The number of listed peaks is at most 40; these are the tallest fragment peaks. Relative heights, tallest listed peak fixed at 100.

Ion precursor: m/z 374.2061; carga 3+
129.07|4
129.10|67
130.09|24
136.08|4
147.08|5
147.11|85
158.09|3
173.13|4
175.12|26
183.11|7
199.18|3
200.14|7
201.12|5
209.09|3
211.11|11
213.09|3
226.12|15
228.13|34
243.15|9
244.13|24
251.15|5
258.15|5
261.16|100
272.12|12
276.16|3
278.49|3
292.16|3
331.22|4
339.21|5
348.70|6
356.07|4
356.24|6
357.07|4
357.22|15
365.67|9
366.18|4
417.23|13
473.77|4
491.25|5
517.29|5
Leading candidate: SSLHLHDRR - 90%
Molecular formula: C46H77N19O14 | Calculated monoisotopic mass: 1119.5897 Da | Error: +6.0 ppm | Cleavages seen: 7 of 8
Fragment ions:
129.07|4 = ?
129.10|67 = ?
130.09|24 = ?
136.08|4 = ?
147.08|5 = a2
147.11|85 = ?
158.09|3 = y1-NH3
173.13|4 = ?
175.12|26 = y1
183.11|7 = ?
199.18|3 = ?
200.14|7 = ?
201.12|5 = ?
209.09|3 = ?
211.11|11 = ?
213.09|3 = ?
226.12|15 = ?
228.13|34 = ?
243.15|9 = ?
244.13|24 = ?
251.15|5 = ?
258.15|5 = ?
261.16|100 = ?
272.12|12 = ?
276.16|3 = ?
278.49|3 = y6+++
292.16|3 = y4++
331.22|4 = y2
339.21|5 = ?
348.70|6 = y5++
356.07|4 = ?
356.24|6 = ?
357.07|4 = ?
357.22|15 = ?
365.67|9 = ?
366.18|4 = ?
417.23|13 = y6++
473.77|4 = y7++
491.25|5 = ?
517.29|5 = y8++

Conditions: Species of origin: Bombyx mori. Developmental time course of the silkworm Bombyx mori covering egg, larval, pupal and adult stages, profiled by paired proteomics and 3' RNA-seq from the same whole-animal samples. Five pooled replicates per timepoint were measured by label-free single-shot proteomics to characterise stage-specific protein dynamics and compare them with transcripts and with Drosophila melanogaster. Sample conditions: material: whole animal; time: pupa, day 3 post-pupation; stage: pupa. The digesting enzyme was trypsin. Fragmentation was carried out by HCD, with Orbitrap Exploris 480 as the instrument.